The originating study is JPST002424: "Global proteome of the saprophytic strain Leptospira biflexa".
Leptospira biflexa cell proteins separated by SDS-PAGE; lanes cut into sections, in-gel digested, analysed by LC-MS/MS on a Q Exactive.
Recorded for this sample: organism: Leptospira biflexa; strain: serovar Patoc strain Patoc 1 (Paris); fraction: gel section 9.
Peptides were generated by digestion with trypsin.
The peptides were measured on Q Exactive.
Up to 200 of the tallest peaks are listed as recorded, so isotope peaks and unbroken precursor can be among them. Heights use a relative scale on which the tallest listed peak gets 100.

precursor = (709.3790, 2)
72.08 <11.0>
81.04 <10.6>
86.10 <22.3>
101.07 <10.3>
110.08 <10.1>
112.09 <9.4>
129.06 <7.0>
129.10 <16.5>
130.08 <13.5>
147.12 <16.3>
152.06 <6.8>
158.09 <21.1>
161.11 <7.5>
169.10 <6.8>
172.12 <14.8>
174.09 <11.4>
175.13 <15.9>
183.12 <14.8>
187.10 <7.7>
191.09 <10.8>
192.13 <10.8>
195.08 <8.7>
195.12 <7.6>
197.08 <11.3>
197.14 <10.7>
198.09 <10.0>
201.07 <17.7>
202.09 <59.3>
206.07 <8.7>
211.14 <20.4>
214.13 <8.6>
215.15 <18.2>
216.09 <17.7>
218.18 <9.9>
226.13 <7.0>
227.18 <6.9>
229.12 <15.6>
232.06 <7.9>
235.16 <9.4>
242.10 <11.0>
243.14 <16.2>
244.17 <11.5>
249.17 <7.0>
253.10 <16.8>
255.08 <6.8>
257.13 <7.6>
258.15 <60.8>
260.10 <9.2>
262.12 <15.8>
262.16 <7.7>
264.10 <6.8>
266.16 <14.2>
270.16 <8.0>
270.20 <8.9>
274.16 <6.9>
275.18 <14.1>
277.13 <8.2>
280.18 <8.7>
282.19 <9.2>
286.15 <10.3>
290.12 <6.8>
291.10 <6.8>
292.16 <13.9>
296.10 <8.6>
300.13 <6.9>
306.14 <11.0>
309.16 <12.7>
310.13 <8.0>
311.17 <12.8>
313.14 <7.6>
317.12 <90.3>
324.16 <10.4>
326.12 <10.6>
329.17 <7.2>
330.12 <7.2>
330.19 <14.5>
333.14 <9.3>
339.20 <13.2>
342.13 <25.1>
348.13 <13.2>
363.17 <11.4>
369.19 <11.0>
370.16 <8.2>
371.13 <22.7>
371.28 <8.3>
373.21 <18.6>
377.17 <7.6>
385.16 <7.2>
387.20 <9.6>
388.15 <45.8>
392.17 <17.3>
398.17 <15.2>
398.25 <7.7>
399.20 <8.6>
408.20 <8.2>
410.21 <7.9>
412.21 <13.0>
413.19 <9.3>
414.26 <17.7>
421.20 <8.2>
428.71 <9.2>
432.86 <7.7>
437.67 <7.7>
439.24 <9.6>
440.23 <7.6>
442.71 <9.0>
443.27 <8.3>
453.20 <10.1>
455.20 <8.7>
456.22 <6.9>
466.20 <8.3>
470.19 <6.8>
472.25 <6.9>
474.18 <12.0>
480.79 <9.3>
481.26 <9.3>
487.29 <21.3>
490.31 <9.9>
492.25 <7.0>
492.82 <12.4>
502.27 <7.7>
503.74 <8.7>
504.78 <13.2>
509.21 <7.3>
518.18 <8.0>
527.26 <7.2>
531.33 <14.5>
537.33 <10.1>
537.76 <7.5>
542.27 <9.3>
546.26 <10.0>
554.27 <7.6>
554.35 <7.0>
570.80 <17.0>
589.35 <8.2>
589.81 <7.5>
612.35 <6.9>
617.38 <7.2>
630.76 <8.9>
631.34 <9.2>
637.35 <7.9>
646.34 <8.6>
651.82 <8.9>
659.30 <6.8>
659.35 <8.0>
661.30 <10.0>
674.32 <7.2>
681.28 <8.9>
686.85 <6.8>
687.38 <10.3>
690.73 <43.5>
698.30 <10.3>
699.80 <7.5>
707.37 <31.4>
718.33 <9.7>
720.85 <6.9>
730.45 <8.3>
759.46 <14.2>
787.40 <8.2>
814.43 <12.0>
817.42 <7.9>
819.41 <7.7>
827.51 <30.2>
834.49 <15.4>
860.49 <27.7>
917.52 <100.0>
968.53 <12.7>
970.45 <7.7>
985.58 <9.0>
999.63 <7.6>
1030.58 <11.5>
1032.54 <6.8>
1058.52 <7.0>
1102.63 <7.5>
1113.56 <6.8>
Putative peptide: SNDAIGTLDAALTR [99%]
Modified residues: none
Chemical formula: C58H100N18O23
Theoretical neutral mass: 1416.7209 Da
Mass error: +15.9 ppm
Explained intensity: 23%
Measured neutral mass: 1416.743 Da
Labelled peaks: 175.13 [y1], 531.33 [y5], 646.34 [y6], 759.46 [y7], 860.49 [y8], 917.52 [y9], 1030.58 [y10], 202.09 [b2], 317.12 [b3], 388.15 [b4], 659.30 [b7], 158.09 [y1-NH3], 443.27 [y4-NH3], 371.13 [b4-NH3], 174.09 [a2], 387.20 [internal GTLD], 86.10 [imm(L/I)], 112.09 [imm(R-NH3)]